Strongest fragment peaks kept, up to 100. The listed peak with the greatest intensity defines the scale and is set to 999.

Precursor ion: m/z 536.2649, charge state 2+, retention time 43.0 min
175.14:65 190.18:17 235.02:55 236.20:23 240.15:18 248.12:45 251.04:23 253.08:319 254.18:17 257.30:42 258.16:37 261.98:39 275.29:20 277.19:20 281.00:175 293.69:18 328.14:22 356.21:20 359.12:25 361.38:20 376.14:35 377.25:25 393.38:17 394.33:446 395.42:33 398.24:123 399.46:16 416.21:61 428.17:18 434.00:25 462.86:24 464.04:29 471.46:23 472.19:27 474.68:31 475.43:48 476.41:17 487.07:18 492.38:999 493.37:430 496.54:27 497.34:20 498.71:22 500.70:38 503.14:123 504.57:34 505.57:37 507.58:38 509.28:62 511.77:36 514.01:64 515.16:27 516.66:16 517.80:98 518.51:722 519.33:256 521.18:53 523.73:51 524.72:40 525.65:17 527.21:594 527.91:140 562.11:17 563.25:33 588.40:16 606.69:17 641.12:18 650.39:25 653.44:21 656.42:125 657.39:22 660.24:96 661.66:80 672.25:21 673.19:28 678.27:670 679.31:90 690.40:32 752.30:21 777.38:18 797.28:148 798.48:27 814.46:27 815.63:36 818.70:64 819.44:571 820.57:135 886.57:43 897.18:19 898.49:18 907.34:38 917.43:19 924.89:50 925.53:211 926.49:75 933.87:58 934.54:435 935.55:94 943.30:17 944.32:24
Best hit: HDYFDLQK[+6.0201] [99%]
Elemental formula: C43[13C]6H68N12O15
Precursor mass error: +2.2 ppm
Bonds covered: 5 of 7
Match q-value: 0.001
Protein match: Probable DNA-binding protein SNT1 (SNT1, P25357)
Ion assignments: {"678.27": "b5+", "527.21": "prec-H2O++", "819.44": "y6+", "394.33": "y3+", "934.54": "y7+", "253.08": "b2+", "820.57": "y6+ iso1", "656.42": "y5+", "398.24": "b3-H2O+", "660.24": "b5-H2O+", "935.55": "y7+ iso1", "679.31": "b5+ iso1", "509.28": "y4+", "416.21": "b3+", "235.02": "b2-H2O+", "395.42": "y3+ iso1", "563.25": "b4+", "657.39": "y5+ iso1"}

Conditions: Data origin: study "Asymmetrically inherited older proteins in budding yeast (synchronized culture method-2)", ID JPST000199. Sample origin: Saccharomyces cerevisiae. The sample: run type: fraction series; material: daughter cells; time: one synchronized cell cycle from virgin G1 cells; fraction: 6. Cleavage enzyme: trypsin. The measurements were made on LTQ Orbitrap. Fragment m/z values are accurate only to about 0.5.